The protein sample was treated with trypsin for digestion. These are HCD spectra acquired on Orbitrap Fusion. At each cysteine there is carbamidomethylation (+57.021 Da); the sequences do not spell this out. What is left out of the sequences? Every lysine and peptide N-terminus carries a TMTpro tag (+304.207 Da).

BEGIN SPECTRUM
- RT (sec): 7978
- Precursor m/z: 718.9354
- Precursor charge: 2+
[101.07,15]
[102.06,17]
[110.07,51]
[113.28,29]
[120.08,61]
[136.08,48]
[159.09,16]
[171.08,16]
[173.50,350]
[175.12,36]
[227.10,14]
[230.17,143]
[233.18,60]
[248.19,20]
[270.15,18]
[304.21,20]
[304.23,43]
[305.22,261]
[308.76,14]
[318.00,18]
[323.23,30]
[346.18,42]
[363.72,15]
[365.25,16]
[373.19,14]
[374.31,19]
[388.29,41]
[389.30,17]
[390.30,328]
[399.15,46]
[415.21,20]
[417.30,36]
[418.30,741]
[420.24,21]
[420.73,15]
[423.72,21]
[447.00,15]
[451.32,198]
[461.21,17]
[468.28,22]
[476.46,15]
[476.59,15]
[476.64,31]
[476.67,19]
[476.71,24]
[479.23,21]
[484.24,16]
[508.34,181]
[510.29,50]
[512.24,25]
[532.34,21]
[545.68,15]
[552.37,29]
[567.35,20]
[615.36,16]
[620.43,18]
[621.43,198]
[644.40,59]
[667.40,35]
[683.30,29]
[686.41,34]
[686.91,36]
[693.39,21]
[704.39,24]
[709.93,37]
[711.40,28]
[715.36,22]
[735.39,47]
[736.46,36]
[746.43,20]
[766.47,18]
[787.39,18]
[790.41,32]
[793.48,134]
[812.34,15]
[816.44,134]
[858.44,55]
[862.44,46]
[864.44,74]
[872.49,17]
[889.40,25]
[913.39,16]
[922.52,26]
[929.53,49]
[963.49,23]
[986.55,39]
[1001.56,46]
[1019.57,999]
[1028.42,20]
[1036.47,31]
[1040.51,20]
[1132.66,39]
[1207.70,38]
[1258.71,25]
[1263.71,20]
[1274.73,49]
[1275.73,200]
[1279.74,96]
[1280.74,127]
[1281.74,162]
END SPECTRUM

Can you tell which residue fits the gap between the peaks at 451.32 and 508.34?
gap=57.02; residue=glycine (G); residue mass=57.02

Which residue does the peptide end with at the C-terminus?
Lysine (K).

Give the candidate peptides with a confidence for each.
1. LPEGDLGK [firm]

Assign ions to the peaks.
imm. E at 102.06, internal PE at 227.10, cleaved tag at 305.22, a1 at 390.30, internal PEGD at 399.15, b1 at 418.30, y1 at 451.32, y2 at 508.34, y7^2+ at 510.29, internal PEGDL at 512.24, y3 at 621.43, b3 at 644.40, prec-H2O^2+ at 709.93, y4 at 736.46, y5 at 793.48, b5 at 816.44, y6 at 922.52, b6 at 929.53, b7 at 986.55, y7-H2O at 1001.56, y7 at 1019.57

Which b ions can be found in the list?
b1, b3, b5, b6 and b7.